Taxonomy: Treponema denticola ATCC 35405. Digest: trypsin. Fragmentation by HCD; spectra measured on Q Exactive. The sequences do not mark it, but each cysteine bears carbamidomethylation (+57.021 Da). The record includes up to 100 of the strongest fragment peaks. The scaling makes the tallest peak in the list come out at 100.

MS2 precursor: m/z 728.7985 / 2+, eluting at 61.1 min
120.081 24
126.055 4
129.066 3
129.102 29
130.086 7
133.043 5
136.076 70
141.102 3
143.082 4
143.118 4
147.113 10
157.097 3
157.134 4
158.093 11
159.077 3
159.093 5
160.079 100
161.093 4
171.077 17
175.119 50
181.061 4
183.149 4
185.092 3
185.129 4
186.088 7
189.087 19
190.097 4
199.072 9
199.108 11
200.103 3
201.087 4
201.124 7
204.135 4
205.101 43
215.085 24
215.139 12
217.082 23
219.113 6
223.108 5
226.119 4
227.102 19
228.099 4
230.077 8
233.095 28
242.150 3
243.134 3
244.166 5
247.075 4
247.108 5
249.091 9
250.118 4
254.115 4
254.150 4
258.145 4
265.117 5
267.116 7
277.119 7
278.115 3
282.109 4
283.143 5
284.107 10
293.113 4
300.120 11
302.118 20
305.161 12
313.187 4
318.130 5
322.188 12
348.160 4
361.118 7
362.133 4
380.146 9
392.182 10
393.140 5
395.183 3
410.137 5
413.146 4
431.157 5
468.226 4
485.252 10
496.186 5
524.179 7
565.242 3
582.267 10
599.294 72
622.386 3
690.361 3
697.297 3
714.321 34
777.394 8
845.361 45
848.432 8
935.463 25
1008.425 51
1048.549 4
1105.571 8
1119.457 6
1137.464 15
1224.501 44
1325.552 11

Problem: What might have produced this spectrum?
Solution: MTSEYMDNYFR (99%)

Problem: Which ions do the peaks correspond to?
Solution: y4 = 599.29; imm(Y) = 136.08; y7 = 1008.43; y1 = 175.12; y6 = 845.36; y9 = 1224.50; a2 = 205.10; y5 = 714.32; b2 = 233.10; imm(F) = 120.08; b2-H2O = 215.09; int(SE) = 217.08; b3-H2O = 302.12; int(TS) = 189.09; int(TS-H2O) = 171.08; y8 = 1137.46; y2 = 322.19; y2-NH3 = 305.16; y1-NH3 = 158.09; y10 = 1325.55; int(TSE-H2O) = 300.12; y4-NH3 = 582.27; y3 = 485.25; int(SE-H2O) = 199.07; int(SEY) = 380.15; int(DN) = 230.08; int(MDN) = 361.12; int(YMDN) = 524.18; y8-H2O = 1119.46; b4-H2O = 431.16; int(YMD) = 410.14; int(EY-CO) = 265.12; int(DNY) = 393.14; int(TSE) = 318.13; int(NY-CO) = 250.12; y3-NH3 = 468.23; int(TS-CO) = 161.09; int(MD) = 247.08; int(EY) = 293.11; int(SEY-H2O) = 362.13; y5-NH3 = 697.30; int(NY) = 278.12

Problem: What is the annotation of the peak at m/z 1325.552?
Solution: m/z 1325.552 is assigned as y10, that is, the last 10 residues (TSEYMDNYFR), charge 1+.

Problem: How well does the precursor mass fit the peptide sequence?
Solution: From the calculated m/z, 728.7972, an error of +1.8 ppm follows.

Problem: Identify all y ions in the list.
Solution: y1, y2, y3, y4, y5, y6, y7, y8, y9 and y10.